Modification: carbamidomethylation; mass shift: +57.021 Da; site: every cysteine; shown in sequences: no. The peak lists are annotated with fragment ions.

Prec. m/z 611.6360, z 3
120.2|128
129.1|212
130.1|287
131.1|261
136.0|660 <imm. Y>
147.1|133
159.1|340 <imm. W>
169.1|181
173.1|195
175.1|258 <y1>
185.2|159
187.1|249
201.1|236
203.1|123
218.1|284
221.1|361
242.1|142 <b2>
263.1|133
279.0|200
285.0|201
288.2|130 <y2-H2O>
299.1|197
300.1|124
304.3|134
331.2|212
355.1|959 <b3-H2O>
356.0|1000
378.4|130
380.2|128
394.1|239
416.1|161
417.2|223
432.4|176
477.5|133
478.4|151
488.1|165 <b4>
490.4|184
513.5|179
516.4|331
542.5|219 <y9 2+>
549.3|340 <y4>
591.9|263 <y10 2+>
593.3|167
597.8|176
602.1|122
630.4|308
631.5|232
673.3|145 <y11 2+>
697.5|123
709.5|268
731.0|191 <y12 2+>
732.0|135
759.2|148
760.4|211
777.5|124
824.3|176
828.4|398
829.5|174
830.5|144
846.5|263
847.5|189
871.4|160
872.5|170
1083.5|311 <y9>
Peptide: IQMDYVGLNHLGWMR, secure, 99%
Modified residues: none; Elemental formula: C82H125N23O21S2; Calculated mass: 1831.8862 Da; Explained intensity: 28%; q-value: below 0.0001; Source protein: Glucosidase (MSMEG_0502, A0QPS6); Location: 186-200; Taxon: Mycolicibacterium smegmatis; Order not fixed by the main ion series: I1-Q2, G7-L11, G12-M14

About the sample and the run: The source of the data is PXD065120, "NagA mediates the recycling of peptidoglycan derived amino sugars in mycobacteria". The sample under study is from Mycolicibacterium smegmatis. Digestion protease: trypsin. Instrument of acquisition: Orbitrap Fusion. MS2 resolution: low (0.5 m/z tolerance).